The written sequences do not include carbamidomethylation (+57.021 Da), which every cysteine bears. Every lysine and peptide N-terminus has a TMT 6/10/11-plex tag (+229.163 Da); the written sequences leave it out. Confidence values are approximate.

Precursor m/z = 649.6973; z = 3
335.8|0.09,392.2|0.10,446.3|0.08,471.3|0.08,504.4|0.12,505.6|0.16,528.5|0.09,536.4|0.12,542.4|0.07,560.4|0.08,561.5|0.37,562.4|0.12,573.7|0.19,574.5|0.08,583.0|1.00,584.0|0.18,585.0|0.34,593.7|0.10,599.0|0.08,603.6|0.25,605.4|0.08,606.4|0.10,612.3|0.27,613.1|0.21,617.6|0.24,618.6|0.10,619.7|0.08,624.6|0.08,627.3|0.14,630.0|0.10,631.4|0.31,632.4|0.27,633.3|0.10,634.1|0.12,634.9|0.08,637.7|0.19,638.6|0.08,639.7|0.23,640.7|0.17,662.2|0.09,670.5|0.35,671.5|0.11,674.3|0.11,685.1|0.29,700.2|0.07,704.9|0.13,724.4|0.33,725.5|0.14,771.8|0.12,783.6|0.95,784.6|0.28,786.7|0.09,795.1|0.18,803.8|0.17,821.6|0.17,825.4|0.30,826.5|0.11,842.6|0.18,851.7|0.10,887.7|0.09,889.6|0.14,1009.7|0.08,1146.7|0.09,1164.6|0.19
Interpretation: LQAQLPELTYDSIAR (confidence 0.99)
Chemical formula: C84[13C]4H144N21[15N]O27; Backbone bonds with an ion: 11 of 14; Neutral mass: 1946.070 Da
Annotated peaks:
583.0 → y10++
783.6 → b5+
561.5 → y5+
670.5 → b4+
724.4 → y6+
825.4 → y7+
685.1 → b10-H2O++
784.6 → b5+ isotope
612.3 → b9++
603.6 → b9-H2O++
1164.6 → y10+
795.1 → b12++
842.6 → b13-H2O++
505.6 → b7++
725.5 → y6+ isotope
562.4 → y5+ isotope
826.5 → y7+ isotope
671.5 → b4+ isotope
851.7 → b13++
1009.7 → b7+
446.3 → y4+
471.3 → b2+
542.4 → b3+

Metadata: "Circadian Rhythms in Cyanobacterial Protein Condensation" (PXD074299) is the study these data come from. Species of origin: Synechococcus elongatus PCC 7942 = FACHB-805. Sample conditions: strain: PCC 7942; time: dawn; extract: insoluble pellet fraction. Proteolytic enzyme: trypsin. Tandem mass spectra were obtained on Orbitrap Fusion Lumos by means of CID fragmentation. Fragment masses are of low resolution, good to about 0.5 m/z.